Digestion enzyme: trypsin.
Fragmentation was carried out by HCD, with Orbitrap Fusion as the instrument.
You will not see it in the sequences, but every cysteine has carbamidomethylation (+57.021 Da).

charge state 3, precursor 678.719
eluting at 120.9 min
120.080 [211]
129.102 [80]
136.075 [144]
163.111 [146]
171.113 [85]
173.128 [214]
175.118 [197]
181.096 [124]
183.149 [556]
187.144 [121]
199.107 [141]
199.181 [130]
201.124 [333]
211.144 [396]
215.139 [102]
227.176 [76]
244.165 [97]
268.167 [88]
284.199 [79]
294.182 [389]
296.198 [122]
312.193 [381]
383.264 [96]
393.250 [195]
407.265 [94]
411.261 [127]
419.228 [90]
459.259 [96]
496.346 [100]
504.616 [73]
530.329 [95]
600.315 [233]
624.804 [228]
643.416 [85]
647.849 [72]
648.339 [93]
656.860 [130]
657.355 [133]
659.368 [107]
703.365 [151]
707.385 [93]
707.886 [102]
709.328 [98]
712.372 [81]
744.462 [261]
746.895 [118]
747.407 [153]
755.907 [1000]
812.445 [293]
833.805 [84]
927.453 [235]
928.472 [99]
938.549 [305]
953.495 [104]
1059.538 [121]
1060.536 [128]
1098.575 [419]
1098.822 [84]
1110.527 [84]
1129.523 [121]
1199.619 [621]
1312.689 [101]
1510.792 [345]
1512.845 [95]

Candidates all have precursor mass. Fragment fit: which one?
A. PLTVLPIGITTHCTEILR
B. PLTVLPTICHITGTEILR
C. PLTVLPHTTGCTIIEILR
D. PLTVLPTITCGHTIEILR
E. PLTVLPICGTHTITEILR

Option D.

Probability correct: 99%
Assigned peaks: 755.907 (y(13)(2+)) | 1199.619 (y(10)) | 183.149 (a(2)) | 1098.575 (y(9)) | 211.144 (b(2)) | 294.182 (b(3)-H2O) | 312.193 (b(3)) | 1510.792 (y(13)) | 201.124 (internal TV) | 938.549 (y(8)) | 812.445 (y(14)(2+)) | 744.462 (y(6)) | 600.315 (y(10)(2+)) | 173.128 (internal TV-CO) | 175.118 (y(1)) | 393.250 (b(4)-H2O) | 199.107 (internal PT) | 199.181 (internal IL-CO) | 656.860 (y(11)(2+)) | 411.261 (b(4)) | 181.096 (internal PT-H2O) | 187.144 (internal LT-CO) | 746.895 (y(13)-H2O(2+)) | 707.886 (y(12)(2+) 13C) | 215.139 (internal LT) | 1312.689 (y(11)) | 383.264 (a(4)) | 530.329 (y(4)) | 648.339 (y(11)-NH3(2+)) | 707.385 (y(12)(2+)) | 171.113 (internal PT-CO) | 643.416 (y(5)) | 284.199 (a(3)) | 227.176 (internal IL) | 647.849 (y(11)-H2O(2+))